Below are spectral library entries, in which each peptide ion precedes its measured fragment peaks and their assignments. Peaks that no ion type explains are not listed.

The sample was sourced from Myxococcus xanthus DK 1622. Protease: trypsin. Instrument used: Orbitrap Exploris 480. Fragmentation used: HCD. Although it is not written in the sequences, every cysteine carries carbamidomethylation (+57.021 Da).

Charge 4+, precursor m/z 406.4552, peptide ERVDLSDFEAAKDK
262.138 (12) <y2>,
268.140 (11) <b2-H2O>,
286.151 (8) <b2>,
322.173 (9) <y6-H2O^2>,
367.209 (13) <b3-H2O>,
390.233 (8) <y3>,
404.714 (28) <y7^2>,
461.271 (18) <y4>,
462.225 (34) <y8^2>,
482.234 (49) <b4-H2O>,
500.246 (100) <b4>,
505.743 (39) <y9^2>,
532.308 (43) <y5>,
595.316 (8) <b5-H2O>,
613.326 (19) <b5>,
661.350 (40) <y6>,
682.344 (8) <b6-H2O>,
808.416 (12) <y7>
Estimated probability: 0.99

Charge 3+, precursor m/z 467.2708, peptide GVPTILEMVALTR
259.139 (7) <y2-NH3>,
276.167 (22) <y2>,
294.181 (16) <internal PTI-H2O>,
312.191 (8) <internal PTI>,
389.253 (31) <y3>,
425.276 (7) <internal PTIL>,
460.287 (100) <y4>,
554.318 (21) <internal PTILE>,
559.354 (36) <y5>,
685.360 (20) <internal PTILEM>,
690.394 (8) <y6>,
819.441 (11) <y7>,
932.521 (17) <y8>
Estimated probability: 0.99